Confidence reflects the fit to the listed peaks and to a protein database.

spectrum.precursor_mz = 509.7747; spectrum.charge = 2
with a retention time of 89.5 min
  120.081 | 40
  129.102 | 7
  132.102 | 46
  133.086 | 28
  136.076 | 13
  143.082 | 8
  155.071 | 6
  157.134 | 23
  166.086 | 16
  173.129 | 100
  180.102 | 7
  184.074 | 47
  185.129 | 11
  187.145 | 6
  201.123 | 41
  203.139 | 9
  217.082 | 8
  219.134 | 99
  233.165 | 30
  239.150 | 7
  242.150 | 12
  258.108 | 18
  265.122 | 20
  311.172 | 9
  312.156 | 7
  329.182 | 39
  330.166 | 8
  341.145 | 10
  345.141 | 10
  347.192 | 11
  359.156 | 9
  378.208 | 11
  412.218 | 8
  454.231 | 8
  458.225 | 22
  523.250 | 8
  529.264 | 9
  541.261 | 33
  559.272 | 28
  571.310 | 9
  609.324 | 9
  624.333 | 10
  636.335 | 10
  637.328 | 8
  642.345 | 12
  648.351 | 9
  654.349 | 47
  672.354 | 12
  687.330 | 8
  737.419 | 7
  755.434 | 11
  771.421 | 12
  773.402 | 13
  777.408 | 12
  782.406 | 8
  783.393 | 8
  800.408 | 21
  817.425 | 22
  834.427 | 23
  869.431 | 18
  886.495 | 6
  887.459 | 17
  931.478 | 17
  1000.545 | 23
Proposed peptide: SLQETIQSL
Probability: 0.90
Modifications: none
Chemical formula: C43H75N11O17
Calculated monoisotopic mass: 1017.5342 Da
Error: +0.6 ppm
Share of listed intensity explained: 51%
Cleavages seen: 7 of 8
Precursor neutral mass: 1017.535 Da
Residues the ladder does not order: S1-L2
Assignments: 132.102 = y(1), 173.129 = a(2), 201.123 = b(2), 219.134 = y(2), 242.150 = int(LQ), 258.108 = int(QE), 311.172 = b(3)-H2O, 312.156 = b(3)-NH3, 329.182 = b(3), 330.166 = y(3)-NH3, 341.145 = int(QET-H2O), 347.192 = y(3), 359.156 = int(QET), 458.225 = b(4), 541.261 = b(5)-H2O, 559.272 = b(5), 654.349 = b(6)-H2O, 672.354 = b(6), 782.406 = b(7)-H2O, 783.393 = b(7)-NH3, 800.408 = b(7), 869.431 = b(8)-H2O

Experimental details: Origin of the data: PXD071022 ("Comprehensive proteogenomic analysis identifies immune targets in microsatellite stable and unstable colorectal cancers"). Species sampled: Homo sapiens. Conditions of this sample: material: primary tumor tissue (colon); clinical group: colorectal adenocarcinoma; extract: HLA class I peptides (W6/32 immunoprecipitation). Protease digestion: not performed. The mass spectrometer used for acquisition was Orbitrap Ascend.